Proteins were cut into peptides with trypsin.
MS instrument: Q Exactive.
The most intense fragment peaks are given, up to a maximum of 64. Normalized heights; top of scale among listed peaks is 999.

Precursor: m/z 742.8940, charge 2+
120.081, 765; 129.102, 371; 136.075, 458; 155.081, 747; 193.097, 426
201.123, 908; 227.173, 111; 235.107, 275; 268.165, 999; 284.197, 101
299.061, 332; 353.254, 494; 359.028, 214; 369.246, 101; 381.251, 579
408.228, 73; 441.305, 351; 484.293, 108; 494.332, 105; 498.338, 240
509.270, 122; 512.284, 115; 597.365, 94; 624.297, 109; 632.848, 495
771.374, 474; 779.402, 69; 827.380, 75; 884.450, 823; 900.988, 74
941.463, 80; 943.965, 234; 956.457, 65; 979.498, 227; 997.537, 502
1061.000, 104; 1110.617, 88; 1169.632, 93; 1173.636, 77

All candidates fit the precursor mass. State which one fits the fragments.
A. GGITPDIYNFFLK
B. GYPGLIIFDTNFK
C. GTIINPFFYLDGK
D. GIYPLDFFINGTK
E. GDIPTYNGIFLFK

Answer: B
A count of matched b and y ions gives 0 for A, 8 for B, 0 for C, 1 for D and 0 for E.

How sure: 99%
Peaks accounted for:
| m/z | ion |
|---|---|
| 268.165 | internal PGL |
| 884.450 | y7 |
| 120.081 | immonium F |
| 381.251 | internal PGLI |
| 997.537 | y8 |
| 632.848 | y11++ |
| 771.374 | y6 |
| 136.075 | immonium Y |
| 193.097 | a2 |
| 129.102 | y1-H2O |
| 509.270 | y4 |
| 624.297 | y5 |
| 494.332 | internal PGLII |
| 284.197 | internal GLI |
| 1110.617 | y9 |
| 408.228 | y3 |